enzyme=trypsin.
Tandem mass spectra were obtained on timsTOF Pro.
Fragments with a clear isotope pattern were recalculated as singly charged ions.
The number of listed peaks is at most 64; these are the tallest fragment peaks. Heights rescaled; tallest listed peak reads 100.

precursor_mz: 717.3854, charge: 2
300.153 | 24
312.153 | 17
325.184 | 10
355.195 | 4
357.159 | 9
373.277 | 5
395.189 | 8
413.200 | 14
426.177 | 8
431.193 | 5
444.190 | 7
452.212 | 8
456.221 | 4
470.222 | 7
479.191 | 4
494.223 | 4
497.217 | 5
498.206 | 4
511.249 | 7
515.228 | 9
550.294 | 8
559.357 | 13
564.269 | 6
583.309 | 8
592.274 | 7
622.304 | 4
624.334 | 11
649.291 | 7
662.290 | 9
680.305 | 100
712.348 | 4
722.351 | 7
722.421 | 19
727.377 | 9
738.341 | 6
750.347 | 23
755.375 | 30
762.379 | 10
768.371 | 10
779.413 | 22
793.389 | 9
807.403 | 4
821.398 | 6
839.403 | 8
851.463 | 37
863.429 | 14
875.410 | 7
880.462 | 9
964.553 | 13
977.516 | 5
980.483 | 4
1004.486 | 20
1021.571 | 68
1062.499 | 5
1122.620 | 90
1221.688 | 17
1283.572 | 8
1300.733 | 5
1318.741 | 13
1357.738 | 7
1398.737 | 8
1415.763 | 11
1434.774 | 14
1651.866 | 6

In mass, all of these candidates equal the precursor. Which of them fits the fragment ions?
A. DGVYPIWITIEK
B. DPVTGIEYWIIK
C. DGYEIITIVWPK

B. Matches among the b and y ions: 1 for A, 15 for B and 1 for C.

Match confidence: very strong, 99%
Assigned peaks:
373.277: y_3
559.357: y_4
722.421: y_5
851.463: y_6
964.553: y_7
1021.571: y_8
1122.620: y_9
1221.688: y_10
1318.741: y_11
312.153: b_3
413.200: b_4
470.222: b_5
583.309: b_6
712.348: b_7
875.410: b_8
1300.733: y_11-H2O
395.189: b_4-H2O
452.212: b_5-H2O
300.153: GIE internal
355.195: PVTG internal
479.191: EYW internal
592.274: IEYW internal